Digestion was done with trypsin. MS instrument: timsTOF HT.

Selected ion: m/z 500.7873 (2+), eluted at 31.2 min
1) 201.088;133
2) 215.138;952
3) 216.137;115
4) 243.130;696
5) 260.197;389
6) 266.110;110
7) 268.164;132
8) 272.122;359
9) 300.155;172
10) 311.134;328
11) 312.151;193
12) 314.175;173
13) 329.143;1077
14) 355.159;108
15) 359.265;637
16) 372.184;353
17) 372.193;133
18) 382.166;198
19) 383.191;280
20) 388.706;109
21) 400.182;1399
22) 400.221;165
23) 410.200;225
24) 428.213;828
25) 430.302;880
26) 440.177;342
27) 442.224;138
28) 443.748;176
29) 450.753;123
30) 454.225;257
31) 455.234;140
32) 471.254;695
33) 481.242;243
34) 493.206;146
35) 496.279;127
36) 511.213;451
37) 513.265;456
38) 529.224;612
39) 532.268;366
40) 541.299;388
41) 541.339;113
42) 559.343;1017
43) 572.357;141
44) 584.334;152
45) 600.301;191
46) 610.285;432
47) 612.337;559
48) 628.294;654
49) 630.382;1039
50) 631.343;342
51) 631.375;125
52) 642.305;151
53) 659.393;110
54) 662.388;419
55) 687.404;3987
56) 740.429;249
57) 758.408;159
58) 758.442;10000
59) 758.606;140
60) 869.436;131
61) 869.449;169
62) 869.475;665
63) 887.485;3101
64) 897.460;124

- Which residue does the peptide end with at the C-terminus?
  The residue is lysine (K).

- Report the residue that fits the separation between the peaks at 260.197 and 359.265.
  The peaks are 99.068 apart, matching valine (V) with residue mass 99.068.

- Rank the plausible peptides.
  LEAGAEAVLK (prob. 99%)

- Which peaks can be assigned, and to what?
  y(2) +LK 260.20
y(3) +V 359.27
y(4) +A 430.30
y(5) +E 559.34
y(6) +A 630.38
y(7) +G 687.40
y(8) +A 758.44
y(9) +E 887.49
b(2) +LE 243.13
b(3) +A 314.18
b(5) +GA 442.22
b(7) +EA 642.31
y(5)-H2O 541.34
y(8)-H2O 740.43
y(9)-H2O 869.48
a(2) 215.14
int EA 201.09
int AEA 272.12
int EAV 300.16
int EAGA 329.14

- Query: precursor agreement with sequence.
  We calculate m/z 500.7873, so the error is 0.0 ppm.

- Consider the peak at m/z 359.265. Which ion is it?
  m/z 359.265 corresponds to y(3), i.e. the last 3 residues (VLK), charge 1+.

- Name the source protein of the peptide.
  DUF11 domain-containing protein (NEF87_004105, A0ABY6HWE5), residues 320 to 329.

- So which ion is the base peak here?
  For m/z 758.442, the assignment is y(8): the last 8 residues (AGAEAVLK), charge 1+.